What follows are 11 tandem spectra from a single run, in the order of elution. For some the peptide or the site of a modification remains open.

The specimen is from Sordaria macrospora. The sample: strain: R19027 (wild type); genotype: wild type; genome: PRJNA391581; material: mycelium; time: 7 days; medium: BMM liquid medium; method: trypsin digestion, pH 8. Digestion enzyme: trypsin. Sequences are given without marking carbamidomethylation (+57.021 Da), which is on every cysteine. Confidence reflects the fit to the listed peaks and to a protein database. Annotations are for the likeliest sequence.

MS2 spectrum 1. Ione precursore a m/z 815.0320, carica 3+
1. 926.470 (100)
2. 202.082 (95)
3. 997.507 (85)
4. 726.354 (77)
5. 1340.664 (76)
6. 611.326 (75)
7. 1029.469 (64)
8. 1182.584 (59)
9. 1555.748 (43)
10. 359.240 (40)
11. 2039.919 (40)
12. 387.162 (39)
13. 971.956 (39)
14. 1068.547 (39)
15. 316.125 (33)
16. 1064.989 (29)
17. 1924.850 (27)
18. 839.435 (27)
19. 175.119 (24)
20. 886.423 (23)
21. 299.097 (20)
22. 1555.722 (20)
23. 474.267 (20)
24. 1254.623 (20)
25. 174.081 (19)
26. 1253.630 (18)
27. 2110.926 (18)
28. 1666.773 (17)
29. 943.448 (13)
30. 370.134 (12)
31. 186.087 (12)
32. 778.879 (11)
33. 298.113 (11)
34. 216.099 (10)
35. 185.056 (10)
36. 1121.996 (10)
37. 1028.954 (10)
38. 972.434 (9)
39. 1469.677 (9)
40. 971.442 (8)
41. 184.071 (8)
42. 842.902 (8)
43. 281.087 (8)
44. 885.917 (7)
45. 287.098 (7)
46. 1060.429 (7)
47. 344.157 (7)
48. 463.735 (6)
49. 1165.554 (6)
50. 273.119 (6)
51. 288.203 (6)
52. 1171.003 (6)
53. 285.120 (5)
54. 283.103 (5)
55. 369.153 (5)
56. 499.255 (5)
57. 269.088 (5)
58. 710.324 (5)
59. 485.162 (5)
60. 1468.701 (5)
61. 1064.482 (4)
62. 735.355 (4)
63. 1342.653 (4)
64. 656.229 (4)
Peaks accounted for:
y1	175.119
b2-H2O	184.071
b2-NH3	185.056
internal NA	186.087
b2	202.082
internal SQ	216.099
internal SNA	273.119
internal NGN[+0.9840]	287.098
y2	288.203
b3-H2O	298.113
b3-NH3	299.097
b3	316.125
internal QSQ	344.157
y3	359.240
b4-H2O	369.153
b4-NH3	370.134
b4	387.162
y8++	463.735
y4	474.267
y9++	499.255
y5	611.326
b7-NH3	656.229
y6	726.354
y7	839.435
y17++	885.917
y8	926.470
y19++	971.956
y9	997.507
y21++	1064.482
y10	1068.547
y11-NH3	1165.554
y11	1182.584
y12	1253.630
y12 13C	1254.623
y13	1340.664
y14	1468.701
y15	1555.748
y16-NH3	1666.773
y20-NH3	2039.919
y21-NH3	2110.926
Candidate: NSNANGN[+0.9840]SQSQSANAASIDHDAIR 0.45 / NSNANGNSQ[+0.9840]SQSANAASIDHDAIR 0.20 / NSNANGNSQSQ[+0.9840]SANAASIDHDAIR 0.15 / NSNAN[+0.9840]GNSQSQSANAASIDHDAIR 0.15
Precursor neutral mass: 2442.074 Da

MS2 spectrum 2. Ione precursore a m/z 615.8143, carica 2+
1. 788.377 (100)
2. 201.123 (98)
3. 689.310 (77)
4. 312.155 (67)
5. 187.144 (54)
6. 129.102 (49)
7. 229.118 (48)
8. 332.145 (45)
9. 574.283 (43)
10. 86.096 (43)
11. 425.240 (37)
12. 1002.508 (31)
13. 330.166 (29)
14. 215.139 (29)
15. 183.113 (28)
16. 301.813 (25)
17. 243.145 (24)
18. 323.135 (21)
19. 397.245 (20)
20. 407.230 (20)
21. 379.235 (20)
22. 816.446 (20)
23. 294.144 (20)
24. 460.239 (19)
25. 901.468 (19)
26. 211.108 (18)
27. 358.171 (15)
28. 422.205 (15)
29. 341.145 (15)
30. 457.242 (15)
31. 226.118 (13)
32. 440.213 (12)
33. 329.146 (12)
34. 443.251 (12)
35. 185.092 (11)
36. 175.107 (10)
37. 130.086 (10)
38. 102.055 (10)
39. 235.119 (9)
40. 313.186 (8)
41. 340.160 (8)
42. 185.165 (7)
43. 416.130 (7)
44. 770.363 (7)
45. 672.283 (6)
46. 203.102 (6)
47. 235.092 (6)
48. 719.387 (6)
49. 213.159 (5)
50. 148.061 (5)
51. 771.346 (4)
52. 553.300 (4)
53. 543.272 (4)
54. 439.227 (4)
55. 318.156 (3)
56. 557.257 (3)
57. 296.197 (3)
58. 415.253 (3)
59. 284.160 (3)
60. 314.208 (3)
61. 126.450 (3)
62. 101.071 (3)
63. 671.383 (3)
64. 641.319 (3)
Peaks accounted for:
L/I immonium	86.096
a1	102.055
y1	148.061
internal PS	185.092
internal LV-CO	185.165
internal TL-CO	187.144
a2	201.123
b2-H2O	211.108
internal LV	213.159
internal TL	215.139
b2	229.118
y2	235.092
internal NK	243.145
internal VTL-H2O	296.197
b3-H2O	312.155
internal KPS	313.186
internal VTL	314.208
internal VDN	329.146
b3	330.166
y3	332.145
internal DNK	358.171
a4	415.253
b4-H2O	425.240
b4	443.251
internal VDNK	457.242
y4	460.239
y5-NH3	557.257
y5	574.283
y6-NH3	672.283
y6	689.310
y7-H2O	770.363
y7-NH3	771.346
y7	788.377
y8	901.468
y9	1002.508
Candidate: EVTLVDNKPSE 0.99
Modifications: none
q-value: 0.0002
Precursor neutral mass: 1229.614 Da

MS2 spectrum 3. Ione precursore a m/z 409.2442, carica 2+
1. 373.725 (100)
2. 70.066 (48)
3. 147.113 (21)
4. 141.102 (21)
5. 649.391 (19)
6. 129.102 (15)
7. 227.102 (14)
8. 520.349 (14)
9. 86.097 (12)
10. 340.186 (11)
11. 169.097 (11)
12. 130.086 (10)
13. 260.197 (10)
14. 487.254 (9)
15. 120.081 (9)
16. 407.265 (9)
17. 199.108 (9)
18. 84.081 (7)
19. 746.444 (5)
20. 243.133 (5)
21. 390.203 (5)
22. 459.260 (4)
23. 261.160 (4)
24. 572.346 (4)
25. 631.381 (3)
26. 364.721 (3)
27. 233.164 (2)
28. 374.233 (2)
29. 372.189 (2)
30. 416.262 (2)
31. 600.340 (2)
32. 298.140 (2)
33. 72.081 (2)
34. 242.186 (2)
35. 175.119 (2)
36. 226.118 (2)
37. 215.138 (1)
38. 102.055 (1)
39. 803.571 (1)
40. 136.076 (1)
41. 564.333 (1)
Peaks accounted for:
P immonium	70.066
K-NH3 immonium	84.081
L/I immonium	86.097
E immonium	102.055
F immonium	120.081
y1-H2O	129.102
y1-NH3	130.086
a2	141.102
y1	147.113
b2	169.097
internal PE-CO	199.108
internal EL-CO	215.138
internal PE	227.102
internal LF-CO	233.164
y2-H2O	242.186
internal EL	243.133
y2	260.197
internal LF	261.160
b3	298.140
internal PEL	340.186
y6-H2O++	364.721
internal ELF-H2O	372.189
y6++	373.725
internal ELF	390.203
y3	407.265
internal PELF	487.254
y4	520.349
internal PELFL	600.340
y5-H2O	631.381
y5	649.391
y6	746.444
Candidate: APELFLK 0.99
Modifications: none
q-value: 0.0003
Precursor neutral mass: 816.474 Da

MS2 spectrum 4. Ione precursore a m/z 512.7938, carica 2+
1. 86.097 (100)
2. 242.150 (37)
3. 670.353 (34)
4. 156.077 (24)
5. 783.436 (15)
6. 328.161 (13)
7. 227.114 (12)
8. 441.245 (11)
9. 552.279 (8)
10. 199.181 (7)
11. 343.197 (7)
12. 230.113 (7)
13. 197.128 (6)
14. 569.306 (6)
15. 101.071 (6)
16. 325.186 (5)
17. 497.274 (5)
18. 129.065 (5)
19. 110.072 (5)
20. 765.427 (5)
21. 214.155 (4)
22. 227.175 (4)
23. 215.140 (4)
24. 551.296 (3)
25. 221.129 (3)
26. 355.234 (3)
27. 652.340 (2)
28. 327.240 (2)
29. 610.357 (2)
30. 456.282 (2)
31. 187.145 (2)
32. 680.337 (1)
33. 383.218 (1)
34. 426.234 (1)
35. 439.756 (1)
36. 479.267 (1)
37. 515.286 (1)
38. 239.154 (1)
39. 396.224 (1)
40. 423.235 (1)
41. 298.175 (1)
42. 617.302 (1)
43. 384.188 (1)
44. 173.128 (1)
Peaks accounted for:
L/I immonium	86.097
a2	101.071
H immonium	110.072
b2	129.065
y1	156.077
internal LT-CO	187.145
internal LT-H2O	197.128
internal IL-CO	199.181
a3	214.155
internal LT	215.140
y2	227.114
internal IL	227.175
internal TQ	230.113
b3	242.150
internal LTQ-H2O	325.186
a4	327.240
y3	328.161
internal LTQ	343.197
b4	355.234
y7-H2O++	383.218
y4-H2O	423.235
y8-H2O++	439.756
y4	441.245
b5	456.282
y5-H2O	551.296
y5-NH3	552.279
y5	569.306
y6-H2O	652.340
y6	670.353
y7-H2O	765.427
y7	783.436
Candidate: GAILTQLTAH 0.99
Modifications: none
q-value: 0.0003
Precursor neutral mass: 1023.573 Da

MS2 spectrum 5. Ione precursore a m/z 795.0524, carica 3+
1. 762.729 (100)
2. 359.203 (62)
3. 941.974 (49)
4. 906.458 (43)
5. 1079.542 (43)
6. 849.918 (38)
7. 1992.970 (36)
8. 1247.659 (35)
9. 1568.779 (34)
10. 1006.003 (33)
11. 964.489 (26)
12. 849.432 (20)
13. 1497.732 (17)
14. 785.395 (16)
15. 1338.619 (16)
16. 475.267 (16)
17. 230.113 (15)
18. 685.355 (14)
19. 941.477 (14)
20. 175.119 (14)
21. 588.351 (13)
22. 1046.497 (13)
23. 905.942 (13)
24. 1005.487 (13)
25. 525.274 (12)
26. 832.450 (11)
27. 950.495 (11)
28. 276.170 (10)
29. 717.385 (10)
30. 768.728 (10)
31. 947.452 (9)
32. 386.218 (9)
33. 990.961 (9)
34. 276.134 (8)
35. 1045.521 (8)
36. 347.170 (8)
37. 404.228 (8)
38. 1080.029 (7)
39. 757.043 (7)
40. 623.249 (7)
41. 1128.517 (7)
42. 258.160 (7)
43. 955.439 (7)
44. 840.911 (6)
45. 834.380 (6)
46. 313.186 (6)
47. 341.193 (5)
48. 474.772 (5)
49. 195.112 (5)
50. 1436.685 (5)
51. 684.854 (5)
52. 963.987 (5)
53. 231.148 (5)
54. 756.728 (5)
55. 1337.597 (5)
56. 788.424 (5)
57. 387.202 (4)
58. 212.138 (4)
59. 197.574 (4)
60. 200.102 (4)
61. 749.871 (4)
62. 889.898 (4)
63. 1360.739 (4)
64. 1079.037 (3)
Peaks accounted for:
y1	175.119
b2-H2O	258.160
b2	276.170
internal QAL	313.186
y3-H2O	341.193
internal FQA	347.170
y3	359.203
b3-H2O	386.218
b3-NH3	387.202
b3	404.228
y9-H3PO4++	474.772
b4	475.267
y5-H3PO4	525.274
b5	588.351
y5	623.249
y13-H3PO4++	684.854
b6	717.385
b7	788.424
y16-H3PO4++	849.432
y16-NH3++	889.898
y17-H3PO4++	905.942
y18-H3PO4++	941.477
y8	947.452
b18-H3PO4++	963.987
y19-H3PO4++	1005.487
b10	1045.521
y9	1046.497
y20-H3PO4++	1079.037
y11	1338.619
b13	1436.685
y14-H3PO4	1497.732
y15-H3PO4	1568.779
Candidate: KFQALEAEGAYEVPRAPS[+79.9663]PSR 0.98
Modifications: phosphorylation on S18
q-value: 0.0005
Precursor neutral mass: 2382.135 Da

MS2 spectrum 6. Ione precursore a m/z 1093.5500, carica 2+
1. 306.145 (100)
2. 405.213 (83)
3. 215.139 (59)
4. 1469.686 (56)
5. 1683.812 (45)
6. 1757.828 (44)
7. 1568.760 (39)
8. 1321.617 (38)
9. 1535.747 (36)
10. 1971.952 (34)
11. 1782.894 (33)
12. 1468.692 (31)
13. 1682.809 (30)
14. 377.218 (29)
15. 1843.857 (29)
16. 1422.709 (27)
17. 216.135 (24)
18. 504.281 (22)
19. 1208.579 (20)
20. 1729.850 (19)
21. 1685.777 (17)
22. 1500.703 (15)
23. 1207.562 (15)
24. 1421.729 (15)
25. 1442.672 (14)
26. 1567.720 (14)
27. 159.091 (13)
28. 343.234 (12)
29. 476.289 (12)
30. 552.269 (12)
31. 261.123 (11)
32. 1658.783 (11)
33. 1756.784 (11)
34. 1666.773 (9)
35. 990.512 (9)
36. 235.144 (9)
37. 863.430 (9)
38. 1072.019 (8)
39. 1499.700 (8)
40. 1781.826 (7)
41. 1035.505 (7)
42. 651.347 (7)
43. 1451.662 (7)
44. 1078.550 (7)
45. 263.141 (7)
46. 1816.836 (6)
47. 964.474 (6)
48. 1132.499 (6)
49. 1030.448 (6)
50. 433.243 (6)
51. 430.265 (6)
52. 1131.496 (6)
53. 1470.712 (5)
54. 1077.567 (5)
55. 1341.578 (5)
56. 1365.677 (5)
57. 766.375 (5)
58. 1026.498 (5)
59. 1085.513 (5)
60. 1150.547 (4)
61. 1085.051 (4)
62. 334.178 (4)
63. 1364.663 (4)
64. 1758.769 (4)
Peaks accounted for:
W immonium	159.091
y2	215.139
internal SK	216.135
b3	306.145
internal AYV	334.178
y3	343.234
a4	377.218
b4	405.213
y4	430.265
internal AYVV	433.243
b5	504.281
b6	651.347
b20-NH3++	1026.498
b10	1030.448
precursor-NH3++	1085.051
b11	1131.496
b11 13C	1132.499
y13	1364.663
y13 13C	1365.677
y14	1421.729
b14	1442.672
b15	1499.700
y15	1535.747
y16	1682.809
y16 13C	1683.812
b16	1685.777
b18	1843.857
b19	1971.952
Candidate: AAYVVFNGGETPTLGWASKPV with a sodium ion in place of a proton (+21.982 Da) (unlocalised) 0.90
Precursor neutral mass: 2185.085 Da

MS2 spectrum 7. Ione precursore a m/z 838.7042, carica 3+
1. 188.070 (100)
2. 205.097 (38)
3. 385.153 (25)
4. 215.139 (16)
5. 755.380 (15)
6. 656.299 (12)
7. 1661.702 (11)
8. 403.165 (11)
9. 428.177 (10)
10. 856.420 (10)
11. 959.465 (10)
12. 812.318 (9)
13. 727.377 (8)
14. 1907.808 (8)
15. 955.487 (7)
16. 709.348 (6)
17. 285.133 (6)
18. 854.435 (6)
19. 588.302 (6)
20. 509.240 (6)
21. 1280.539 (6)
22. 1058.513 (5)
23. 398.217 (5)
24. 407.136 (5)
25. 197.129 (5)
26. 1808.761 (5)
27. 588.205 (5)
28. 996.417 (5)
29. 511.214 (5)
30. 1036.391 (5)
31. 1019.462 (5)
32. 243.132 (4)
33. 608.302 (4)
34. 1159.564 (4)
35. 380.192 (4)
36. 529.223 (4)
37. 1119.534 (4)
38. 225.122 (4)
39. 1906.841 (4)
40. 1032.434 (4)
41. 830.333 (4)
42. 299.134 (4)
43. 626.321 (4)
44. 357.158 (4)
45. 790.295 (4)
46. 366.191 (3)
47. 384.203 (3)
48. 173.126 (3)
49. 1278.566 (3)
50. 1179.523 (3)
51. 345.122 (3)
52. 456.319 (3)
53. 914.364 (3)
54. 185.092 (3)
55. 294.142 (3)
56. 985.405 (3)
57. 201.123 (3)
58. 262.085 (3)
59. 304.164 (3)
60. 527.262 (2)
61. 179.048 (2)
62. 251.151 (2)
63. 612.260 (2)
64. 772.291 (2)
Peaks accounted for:
y1	205.097
a2	215.139
b2-H2O	225.122
b2	243.132
internal PSN	299.134
y2	304.164
internal CPS	345.122
internal ELH	380.192
internal HFV	384.203
b3-H2O	385.153
internal LHF	398.217
b3	403.165
internal PSNE	428.177
internal ELHF	527.262
internal PSNET	529.223
y4	588.302
b7-H2O	812.318
b7	830.333
b8-NH3	914.364
y7	959.465
b9	1032.434
y8	1058.513
y9	1159.564
Candidate: EICPSNETTCYTVEELHFVW 0.99
Modifications: only the fixed ones
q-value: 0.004
Precursor neutral mass: 2513.091 Da

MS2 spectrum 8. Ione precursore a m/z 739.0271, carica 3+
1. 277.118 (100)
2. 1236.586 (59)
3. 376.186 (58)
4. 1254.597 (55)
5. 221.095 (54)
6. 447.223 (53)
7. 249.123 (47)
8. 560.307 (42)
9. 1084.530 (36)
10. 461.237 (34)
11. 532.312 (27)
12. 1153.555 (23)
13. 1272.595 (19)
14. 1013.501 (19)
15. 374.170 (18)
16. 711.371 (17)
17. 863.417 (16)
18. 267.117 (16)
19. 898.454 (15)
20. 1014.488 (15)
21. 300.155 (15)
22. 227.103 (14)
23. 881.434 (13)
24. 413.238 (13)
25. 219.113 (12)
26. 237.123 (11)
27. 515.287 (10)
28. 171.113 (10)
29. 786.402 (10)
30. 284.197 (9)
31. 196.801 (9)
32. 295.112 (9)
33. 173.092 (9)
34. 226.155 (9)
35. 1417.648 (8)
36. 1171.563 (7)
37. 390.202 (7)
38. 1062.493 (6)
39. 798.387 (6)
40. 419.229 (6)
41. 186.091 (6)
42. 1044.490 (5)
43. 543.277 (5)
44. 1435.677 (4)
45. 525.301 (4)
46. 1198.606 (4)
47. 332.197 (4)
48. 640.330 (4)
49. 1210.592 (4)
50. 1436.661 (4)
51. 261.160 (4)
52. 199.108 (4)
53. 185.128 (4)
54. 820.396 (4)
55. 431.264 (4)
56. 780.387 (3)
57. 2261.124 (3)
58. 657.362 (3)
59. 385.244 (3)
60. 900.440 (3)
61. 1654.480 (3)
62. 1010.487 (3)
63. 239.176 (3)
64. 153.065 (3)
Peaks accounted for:
y2	221.095
a2	249.123
b2	277.118
internal VAL	284.197
internal EVA	300.155
internal PEF	374.170
b3	376.186
internal EVAL	413.238
a4	419.229
b4	447.223
internal PKEGI	525.301
a5	532.312
b5	560.307
internal PKEGID	640.330
b6	657.362
b7	786.402
Candidate: FEVALPEFPKEGIDASTYMA 0.90
Modifications: none
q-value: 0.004
Precursor neutral mass: 2214.059 Da

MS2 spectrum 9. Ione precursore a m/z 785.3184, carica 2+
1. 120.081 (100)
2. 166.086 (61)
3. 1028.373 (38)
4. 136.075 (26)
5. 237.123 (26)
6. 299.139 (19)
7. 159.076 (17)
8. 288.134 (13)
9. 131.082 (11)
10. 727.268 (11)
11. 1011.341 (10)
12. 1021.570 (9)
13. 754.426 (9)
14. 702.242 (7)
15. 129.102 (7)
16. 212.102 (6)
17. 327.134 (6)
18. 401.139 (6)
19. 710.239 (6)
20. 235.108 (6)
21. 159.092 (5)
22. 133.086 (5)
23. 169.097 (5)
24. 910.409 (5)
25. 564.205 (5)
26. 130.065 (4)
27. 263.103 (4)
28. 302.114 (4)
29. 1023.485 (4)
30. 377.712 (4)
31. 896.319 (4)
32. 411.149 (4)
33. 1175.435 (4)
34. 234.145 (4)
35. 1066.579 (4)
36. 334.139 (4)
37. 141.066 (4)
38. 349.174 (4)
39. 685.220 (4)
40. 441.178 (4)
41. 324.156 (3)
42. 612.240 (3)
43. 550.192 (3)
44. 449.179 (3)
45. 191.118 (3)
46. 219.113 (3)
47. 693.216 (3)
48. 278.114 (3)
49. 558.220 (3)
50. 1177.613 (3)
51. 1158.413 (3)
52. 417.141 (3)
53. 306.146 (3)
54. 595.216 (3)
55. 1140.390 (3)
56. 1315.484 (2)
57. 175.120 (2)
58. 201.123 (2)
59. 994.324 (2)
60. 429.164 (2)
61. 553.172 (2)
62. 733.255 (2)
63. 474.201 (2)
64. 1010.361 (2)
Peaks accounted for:
F immonium	120.081
internal AS-CO	131.082
Y immonium	136.075
internal AS-H2O	141.066
internal AS	159.076
W immonium	159.092
y1	166.086
y2-H2O	219.113
internal DF-CO	235.108
y2	237.123
internal DF	263.103
internal YN	278.114
a2	299.139
internal DW	302.114
y3-H2O	306.146
y3	324.156
b2	327.134
internal DFA	334.139
internal NGND	401.139
internal DWD	417.141
b3	441.178
internal WDF	449.179
internal DWDF	564.205
b5-NH3	595.216
b5	612.240
b6-NH3	710.239
b6	727.268
b7-NH3	896.319
b8-H2O	1010.361
b8-NH3	1011.341
b8	1028.373
b9-NH3	1158.413
b9	1175.435
Candidate: YYNGNDWDFASAF 0.99
Modifications: none
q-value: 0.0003
Precursor neutral mass: 1568.622 Da

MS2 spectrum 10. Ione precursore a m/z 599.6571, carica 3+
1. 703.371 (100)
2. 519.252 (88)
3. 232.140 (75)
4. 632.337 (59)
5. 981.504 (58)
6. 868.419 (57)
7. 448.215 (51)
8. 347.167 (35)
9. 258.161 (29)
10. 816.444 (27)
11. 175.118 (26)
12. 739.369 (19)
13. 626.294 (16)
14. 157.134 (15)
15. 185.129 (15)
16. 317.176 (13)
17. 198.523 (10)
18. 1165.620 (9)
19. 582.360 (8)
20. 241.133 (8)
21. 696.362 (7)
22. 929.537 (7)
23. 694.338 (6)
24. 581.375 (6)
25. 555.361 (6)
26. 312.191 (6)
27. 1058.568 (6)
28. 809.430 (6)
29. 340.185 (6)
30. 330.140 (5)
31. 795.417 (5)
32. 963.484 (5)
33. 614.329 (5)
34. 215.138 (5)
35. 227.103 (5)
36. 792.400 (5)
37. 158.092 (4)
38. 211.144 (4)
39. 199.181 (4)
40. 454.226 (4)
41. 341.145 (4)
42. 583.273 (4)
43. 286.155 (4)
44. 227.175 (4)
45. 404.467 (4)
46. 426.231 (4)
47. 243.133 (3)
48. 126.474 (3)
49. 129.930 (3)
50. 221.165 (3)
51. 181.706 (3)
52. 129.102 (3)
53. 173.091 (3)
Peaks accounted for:
internal IA-CO	157.134
y1-NH3	158.092
internal AT	173.091
y1	175.118
internal IA	185.129
internal LI-CO	199.181
internal EI-CO	215.138
internal PE	227.103
internal LI	227.175
y2	232.140
internal EI	243.133
a2	258.161
b2	286.155
y3-NH3	330.140
internal PEI	340.185
internal GGPE	341.145
y3	347.167
y4	448.215
y5	519.252
y6-H2O	614.329
b6	626.294
y6	632.337
y7	703.371
b7	739.369
b8	868.419
y9	929.537
b9-H2O	963.484
b9	981.504
b11	1165.620
Candidate: WVGGPEIELIAIATN[+0.9840]GR 0.99
Modifications: deamidation on N15
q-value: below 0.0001
Precursor neutral mass: 1795.949 Da

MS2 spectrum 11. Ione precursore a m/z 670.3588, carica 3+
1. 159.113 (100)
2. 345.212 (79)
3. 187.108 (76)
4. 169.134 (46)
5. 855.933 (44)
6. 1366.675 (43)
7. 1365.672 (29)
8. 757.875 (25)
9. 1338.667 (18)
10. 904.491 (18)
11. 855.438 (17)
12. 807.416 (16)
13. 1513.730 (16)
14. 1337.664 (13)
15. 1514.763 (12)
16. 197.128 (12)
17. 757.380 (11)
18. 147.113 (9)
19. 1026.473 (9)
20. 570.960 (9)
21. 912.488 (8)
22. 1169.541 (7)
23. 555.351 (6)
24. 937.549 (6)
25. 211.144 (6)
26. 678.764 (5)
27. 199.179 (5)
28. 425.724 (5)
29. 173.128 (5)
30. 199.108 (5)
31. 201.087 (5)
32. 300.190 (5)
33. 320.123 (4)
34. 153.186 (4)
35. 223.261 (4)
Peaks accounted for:
y1	147.113
a2	159.113
internal PV-CO	169.134
b2	187.108
internal PV	197.128
internal PT	199.108
internal LP	211.144
b3	300.190
y3	345.212
y5	555.351
y13++	757.380
y15++	855.438
y8	912.488
y12	1366.675
y13	1513.730
Candidate: SVLPVFGDLFLDEPIPTK plus a sodium ion in place of a proton (+21.982 Da), site not determined 0.40
Precursor neutral mass: 2008.055 Da